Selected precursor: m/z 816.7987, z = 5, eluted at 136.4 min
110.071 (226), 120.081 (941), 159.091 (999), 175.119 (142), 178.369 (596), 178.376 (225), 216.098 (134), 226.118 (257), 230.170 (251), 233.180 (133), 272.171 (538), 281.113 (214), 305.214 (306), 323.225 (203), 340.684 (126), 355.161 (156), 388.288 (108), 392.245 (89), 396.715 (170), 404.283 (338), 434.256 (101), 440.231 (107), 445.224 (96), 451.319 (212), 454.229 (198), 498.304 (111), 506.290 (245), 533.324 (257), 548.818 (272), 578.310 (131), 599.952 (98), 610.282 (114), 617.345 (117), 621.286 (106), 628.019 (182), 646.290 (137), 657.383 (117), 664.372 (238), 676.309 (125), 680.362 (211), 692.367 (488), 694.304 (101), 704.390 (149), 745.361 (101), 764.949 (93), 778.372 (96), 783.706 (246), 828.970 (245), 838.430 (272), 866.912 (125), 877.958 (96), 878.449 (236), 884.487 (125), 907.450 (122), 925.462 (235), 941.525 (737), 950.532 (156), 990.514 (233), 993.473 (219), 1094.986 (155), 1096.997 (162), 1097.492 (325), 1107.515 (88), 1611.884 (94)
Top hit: [TMTpro]-VEM[Oxidation]GTSSQNDVDMSWIPQETLNQINK[TMTpro]AS[Phospho]PR, 90%
Chemical formula: C157[13C]14H278N43[15N]4O61PS2
Calculated monoisotopic mass: 4078.9626 Da
Mass error: -1.4 ppm
Species: Mus musculus
Precursor neutral mass: 4078.957 Da
Matched peaks: y1 = 175.12 | y2 = 272.17 | y12++ = 877.96 | y14++ = 990.51 | b1 = 404.28 | b2 = 533.32 | b3 = 680.36 | b5 = 838.43 | b6 = 925.46 | y9-H3PO4++ = 657.38 | y12-H3PO4++ = 828.97 | y14-H3PO4++ = 941.53 | b6-H2O = 907.45 | internal PQE = 355.16 | imm. W = 159.09 | tag ion = 305.21

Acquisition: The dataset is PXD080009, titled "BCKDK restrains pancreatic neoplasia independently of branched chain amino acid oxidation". Sampled organism(s): Mus musculus. Conditions of this sample: material: pancreas tissue; extract: phosphopeptide enrichment (Fe-NTA). The enzyme used for digestion was trypsin. Precursors were fragmented using HCD; instrument: Orbitrap Fusion Lumos.